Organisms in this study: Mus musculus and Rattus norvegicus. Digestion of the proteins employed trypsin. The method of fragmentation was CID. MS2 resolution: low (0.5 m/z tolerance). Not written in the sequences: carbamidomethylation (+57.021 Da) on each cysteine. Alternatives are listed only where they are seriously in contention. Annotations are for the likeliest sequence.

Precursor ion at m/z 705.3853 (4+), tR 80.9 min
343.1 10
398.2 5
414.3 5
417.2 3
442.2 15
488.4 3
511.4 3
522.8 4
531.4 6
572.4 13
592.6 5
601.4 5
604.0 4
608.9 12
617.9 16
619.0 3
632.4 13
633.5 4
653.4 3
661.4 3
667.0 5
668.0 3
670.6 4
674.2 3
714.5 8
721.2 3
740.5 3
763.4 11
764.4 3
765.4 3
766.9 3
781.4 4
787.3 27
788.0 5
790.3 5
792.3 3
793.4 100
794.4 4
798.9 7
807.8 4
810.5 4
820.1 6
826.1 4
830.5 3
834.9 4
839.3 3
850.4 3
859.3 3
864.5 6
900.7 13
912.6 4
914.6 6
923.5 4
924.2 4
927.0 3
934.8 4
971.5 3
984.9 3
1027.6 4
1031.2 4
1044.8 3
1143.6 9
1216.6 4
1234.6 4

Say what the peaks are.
{"y5": 531.4, "y6 +T": 632.4, "y7 +M": 763.4, "y8 +S": 850.4, "y12": 1234.6, "y12^2+": 617.9, "y19^2+": 1027.6, "b3 +DIN": 343.1, "b4 +V": 442.2, "y12-H2O": 1216.6, "y22-H2O^3+": 787.3, "b14^2+ or y22^3+": 793.4, "y6 M+1": 633.5, "y7 M+1": 764.4}

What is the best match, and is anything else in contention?
DINVPLLPMEHLIVPADTSMTLTGLK
Confidence: 99%